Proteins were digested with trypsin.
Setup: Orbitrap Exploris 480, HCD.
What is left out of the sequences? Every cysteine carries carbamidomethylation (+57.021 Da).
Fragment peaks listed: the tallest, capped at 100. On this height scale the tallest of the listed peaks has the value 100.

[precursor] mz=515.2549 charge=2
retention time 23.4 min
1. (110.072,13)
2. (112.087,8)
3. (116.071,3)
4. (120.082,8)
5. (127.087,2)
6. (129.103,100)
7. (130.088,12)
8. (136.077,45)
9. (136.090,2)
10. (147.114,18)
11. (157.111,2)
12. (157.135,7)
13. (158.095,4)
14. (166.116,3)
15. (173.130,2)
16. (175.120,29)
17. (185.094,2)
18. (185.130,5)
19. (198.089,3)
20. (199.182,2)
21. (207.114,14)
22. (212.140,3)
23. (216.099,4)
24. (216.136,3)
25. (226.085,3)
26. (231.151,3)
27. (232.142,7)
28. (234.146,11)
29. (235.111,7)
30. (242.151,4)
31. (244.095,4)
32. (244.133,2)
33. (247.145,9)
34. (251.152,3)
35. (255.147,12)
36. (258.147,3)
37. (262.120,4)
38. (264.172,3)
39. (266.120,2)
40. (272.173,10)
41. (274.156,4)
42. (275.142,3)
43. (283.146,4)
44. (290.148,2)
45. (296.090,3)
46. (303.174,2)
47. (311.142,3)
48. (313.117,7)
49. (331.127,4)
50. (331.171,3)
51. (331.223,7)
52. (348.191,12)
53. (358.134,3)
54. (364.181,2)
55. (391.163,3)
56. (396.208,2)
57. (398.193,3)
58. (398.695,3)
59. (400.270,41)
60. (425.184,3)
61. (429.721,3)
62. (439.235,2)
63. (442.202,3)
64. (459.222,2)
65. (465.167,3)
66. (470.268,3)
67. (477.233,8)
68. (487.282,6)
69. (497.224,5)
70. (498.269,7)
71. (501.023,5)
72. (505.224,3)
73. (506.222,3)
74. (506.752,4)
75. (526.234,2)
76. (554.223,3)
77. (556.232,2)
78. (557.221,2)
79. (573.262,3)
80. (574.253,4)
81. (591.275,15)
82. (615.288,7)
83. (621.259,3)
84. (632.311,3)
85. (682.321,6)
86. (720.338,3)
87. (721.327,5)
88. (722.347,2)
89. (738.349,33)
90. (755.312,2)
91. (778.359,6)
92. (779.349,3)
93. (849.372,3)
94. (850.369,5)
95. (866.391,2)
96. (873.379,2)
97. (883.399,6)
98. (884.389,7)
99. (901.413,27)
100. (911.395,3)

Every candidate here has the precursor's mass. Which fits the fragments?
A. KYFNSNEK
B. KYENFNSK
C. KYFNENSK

Chosen: C (KYFNENSK). Count the b and y ions that match: 8 for A, 8 for B and 11 for C.

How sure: 99%
Peak assignments:
120.08  immonium F
129.10  y1-H2O
130.09  y1-NH3
136.08  immonium Y
147.11  y1
216.14  y2-H2O
234.15  y2
264.17  a2
274.16  b2-H2O
275.14  b2-NH3
313.12  int(ENS-H2O)
331.13  int(ENS)
348.19  y3
391.16  int(FNE)
425.18  int(YFN)
439.24  b3
442.20  b7^2
459.22  y4-H2O
477.23  y4
506.75  parent-NH3^2
573.26  y5-H2O
574.25  y5-NH3
591.28  y5
682.32  b5
720.34  y6-H2O
721.33  y6-NH3
738.35  y6
778.36  b6-H2O
779.35  b6-NH3
883.40  b7
884.39  y7-NH3
901.41  y7